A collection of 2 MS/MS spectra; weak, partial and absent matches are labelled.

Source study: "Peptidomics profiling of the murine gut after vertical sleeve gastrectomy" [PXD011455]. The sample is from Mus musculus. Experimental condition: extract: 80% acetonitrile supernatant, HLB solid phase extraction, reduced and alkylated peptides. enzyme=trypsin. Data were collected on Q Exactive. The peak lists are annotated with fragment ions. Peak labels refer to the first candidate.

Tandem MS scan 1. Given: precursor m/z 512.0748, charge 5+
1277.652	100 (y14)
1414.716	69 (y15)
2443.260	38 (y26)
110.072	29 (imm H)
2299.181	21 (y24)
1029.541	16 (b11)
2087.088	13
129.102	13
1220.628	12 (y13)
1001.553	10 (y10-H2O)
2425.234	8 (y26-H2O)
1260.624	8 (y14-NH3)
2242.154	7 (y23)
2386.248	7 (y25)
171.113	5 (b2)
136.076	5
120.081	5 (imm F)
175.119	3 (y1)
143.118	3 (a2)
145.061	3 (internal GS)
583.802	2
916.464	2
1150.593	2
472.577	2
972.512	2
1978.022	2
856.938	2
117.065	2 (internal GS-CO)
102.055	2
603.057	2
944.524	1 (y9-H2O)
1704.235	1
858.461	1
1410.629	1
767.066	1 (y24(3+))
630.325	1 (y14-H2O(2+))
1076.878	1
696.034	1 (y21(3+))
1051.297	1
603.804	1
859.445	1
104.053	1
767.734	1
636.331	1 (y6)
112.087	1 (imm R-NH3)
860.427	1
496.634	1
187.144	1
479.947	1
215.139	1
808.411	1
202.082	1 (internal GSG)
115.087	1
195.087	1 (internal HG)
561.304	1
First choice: IGSGGVFRAPSIHGGSGGR(me)GVSVSSTR - 0.35; anything else - 0.65
Precursor neutral mass: 2555.338 Da

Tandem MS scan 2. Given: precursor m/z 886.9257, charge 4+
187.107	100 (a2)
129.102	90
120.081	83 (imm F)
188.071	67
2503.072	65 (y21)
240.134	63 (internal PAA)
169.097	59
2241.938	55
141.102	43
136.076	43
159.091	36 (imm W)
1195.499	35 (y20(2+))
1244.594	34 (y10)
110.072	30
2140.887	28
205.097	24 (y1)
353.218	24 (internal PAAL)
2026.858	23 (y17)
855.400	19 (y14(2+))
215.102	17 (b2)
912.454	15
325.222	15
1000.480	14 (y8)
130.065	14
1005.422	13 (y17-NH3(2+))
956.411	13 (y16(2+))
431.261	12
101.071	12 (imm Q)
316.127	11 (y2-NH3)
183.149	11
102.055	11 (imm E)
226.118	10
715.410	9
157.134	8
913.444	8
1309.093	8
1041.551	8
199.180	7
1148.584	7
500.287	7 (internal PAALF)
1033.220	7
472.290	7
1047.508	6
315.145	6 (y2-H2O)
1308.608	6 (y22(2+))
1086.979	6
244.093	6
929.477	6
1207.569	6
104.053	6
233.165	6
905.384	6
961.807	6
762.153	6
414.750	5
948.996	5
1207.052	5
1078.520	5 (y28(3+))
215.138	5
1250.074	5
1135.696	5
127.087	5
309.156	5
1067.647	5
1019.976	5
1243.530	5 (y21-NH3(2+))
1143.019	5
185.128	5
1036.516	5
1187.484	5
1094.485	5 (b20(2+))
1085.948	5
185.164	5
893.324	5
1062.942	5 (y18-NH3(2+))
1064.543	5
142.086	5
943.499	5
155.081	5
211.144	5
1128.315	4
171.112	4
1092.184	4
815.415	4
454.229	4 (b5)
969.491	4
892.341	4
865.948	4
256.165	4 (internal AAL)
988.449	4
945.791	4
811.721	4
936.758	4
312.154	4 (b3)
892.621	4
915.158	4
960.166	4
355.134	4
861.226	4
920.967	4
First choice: DVPAALFSKLLFTDDSDSENLPFRPEGLDQW with a sodium ion in place of a proton (+21.982 Da); the site is not settled - 0.40; anything else - 0.60
Precursor neutral mass: 3543.674 Da